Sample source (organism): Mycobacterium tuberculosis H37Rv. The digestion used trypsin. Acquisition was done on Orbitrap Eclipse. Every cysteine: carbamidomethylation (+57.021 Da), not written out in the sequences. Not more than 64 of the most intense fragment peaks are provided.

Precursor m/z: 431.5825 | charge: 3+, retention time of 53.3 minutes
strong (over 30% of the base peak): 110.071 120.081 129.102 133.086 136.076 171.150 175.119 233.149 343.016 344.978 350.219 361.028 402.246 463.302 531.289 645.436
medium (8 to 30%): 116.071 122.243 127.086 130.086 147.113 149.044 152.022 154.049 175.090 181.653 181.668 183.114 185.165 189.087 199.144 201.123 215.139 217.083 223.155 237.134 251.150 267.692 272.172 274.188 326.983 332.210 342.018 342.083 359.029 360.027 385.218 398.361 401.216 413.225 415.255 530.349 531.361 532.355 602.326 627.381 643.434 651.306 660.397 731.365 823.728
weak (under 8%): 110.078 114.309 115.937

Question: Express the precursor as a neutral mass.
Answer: In daltons, 1291.726, from (m/z − 1.00728) × 3.

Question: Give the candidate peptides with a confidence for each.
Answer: IVHIVEAEQVR (almost certain)

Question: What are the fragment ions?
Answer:
m/z 110.071: immonium H
m/z 175.119: y1
m/z 185.165: a2
m/z 274.188: y2
m/z 332.210: b3-H2O
m/z 350.219: b3
m/z 385.218: y3-NH3
m/z 402.246: y3
m/z 463.302: b4
m/z 531.289: y4
m/z 602.326: y5
m/z 731.365: y6

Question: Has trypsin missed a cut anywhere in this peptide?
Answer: No missed sites.

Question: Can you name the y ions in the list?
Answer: y1, y2, y3, y4, y5 and y6.